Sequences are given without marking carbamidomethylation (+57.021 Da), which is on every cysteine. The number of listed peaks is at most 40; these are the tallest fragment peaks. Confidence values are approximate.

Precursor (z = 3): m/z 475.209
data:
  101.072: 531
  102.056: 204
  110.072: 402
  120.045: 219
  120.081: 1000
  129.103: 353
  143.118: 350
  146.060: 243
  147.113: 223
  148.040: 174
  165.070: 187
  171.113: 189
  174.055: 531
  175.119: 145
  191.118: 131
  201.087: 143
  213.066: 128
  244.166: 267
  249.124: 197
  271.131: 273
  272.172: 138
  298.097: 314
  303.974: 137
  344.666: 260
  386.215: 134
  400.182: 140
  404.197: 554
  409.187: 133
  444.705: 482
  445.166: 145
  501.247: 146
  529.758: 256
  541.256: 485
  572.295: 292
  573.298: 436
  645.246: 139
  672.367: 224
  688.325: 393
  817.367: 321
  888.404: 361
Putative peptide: M(ox)W(diox)GLAEFHCPK
Assignment confidence: 90%
Chemical formula: C63H90N16O18S2
Calculated monoisotopic mass: 1422.6060 Da
Cleavages seen: 9 of 10
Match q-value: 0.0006
Organism: Mus musculus
Observed mass: 1422.605 Da
Assignments: 102.056 -> imm. E | 110.072 -> imm. H | 120.081 -> imm. F | 129.103 -> y1-H2O | 143.118 -> int(GL-CO) | 147.113 -> y1 | 171.113 -> int(GL) | 201.087 -> int(AE) | 244.166 -> y2 | 271.131 -> y4^2 | 298.097 -> int(HC) | 344.666 -> y5^2 | 400.182 -> y6-H2O^2 | 404.197 -> y3 | 409.187 -> y6^2 | 444.705 -> y7^2 | 445.166 -> int(FHC) | 501.247 -> y8^2 | 529.758 -> y9^2 | 541.256 -> y4 | 688.325 -> y5 | 817.367 -> y6 | 888.404 -> y7

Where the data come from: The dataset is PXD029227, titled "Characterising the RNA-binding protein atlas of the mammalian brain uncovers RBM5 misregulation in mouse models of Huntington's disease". This sample is of Mus musculus origin. Experimental condition: material: brain hemisphere dissociated cells; genotype: wild type (R6/2 littermate); treatment: UV cross-linked (254 nm); extract: oligo(dT) pull-down of RNA-bound peptides; method: Q Exactive HF, C18 nanoLC, DDA. For digestion, trypsin was used. Note that fragmentation was by HCD.